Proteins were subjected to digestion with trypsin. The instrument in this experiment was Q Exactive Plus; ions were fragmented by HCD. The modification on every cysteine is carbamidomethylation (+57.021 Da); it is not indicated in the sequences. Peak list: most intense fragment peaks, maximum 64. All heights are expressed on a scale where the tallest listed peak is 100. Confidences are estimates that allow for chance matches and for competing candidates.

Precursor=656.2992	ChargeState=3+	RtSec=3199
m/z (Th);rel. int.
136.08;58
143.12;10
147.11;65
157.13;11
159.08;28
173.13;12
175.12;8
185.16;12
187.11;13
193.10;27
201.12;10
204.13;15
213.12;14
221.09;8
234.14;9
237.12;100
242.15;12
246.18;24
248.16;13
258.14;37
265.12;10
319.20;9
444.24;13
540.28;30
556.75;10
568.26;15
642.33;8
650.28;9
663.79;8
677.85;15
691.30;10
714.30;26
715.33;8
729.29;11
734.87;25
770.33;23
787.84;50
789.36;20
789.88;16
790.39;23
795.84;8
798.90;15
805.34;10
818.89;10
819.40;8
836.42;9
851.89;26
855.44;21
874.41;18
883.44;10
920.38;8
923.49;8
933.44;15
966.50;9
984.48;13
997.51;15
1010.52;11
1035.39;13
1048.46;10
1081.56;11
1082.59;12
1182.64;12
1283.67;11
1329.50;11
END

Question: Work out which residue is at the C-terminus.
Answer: K = lysine.

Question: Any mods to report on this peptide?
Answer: Yes, it bears deamidation on N11.

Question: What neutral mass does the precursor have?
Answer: Evaluating 3 × (m/z − 1.00728) gives 1965.876 Da.

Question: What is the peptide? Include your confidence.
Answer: TYKFEGEARDN[Deamidated]DYMVK
Estimated confidence: fairly confident, 95%
Other contenders: -

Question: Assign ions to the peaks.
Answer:
- 237.12: a2
- 147.11: y1
- 136.08: imm. Y
- 787.84: y13^2
- 540.28: b4
- 714.30: b12^2
- 851.89: y14^2
- 246.18: y2
- 770.33: y6
- 568.26: y14^3
- 933.44: y15^2
- 265.12: b2
- 556.75: y9^2
- 795.84: b13^2